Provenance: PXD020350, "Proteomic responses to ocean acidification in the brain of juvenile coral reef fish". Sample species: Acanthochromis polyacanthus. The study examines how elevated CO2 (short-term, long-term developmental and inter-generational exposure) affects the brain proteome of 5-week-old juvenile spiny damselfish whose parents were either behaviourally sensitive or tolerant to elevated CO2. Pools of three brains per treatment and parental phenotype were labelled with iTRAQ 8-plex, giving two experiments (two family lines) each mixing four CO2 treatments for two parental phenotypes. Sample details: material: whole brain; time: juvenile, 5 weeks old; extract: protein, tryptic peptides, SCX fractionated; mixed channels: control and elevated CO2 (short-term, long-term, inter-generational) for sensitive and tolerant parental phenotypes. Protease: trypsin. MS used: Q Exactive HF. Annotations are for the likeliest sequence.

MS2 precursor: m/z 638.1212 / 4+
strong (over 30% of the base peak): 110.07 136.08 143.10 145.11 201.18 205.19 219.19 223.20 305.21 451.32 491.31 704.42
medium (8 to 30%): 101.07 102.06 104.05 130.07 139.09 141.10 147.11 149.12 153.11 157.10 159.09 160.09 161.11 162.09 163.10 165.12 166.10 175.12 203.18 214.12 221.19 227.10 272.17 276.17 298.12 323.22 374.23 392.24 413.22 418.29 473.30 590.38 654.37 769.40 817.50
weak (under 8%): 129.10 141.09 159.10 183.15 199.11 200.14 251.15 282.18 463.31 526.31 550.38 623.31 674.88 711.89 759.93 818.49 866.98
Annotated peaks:
175.12  y1 +R
276.17  y2 +T
413.22  y3 +H
526.31  y4 +L
654.37  y5 +Q
769.40  y6 +D
674.88  y8²⁺ +FK[iTRAQ8plex]
759.93  y10²⁺ +GI
866.98  y12²⁺ +VD
392.24  b1 +[iTRAQ8plex]-S
491.31  b2 +V
590.38  b3 +V
704.42  b4 +N
817.50  b5 +L
473.30  b2-H2O
463.31  a2
101.07  immonium Q
110.07  immonium H
305.21  cleaved tag
Top candidate: [iTRAQ8plex]-SVVNLVDGIFK[iTRAQ8plex]DQLHTR (confidence 0.99)
Monoisotopic mass: 2548.4587 Da | Error: -1.2 ppm | Neutral mass: 2548.456 Da | Order taken from the database: V6-D7, G8-I9, F10-K11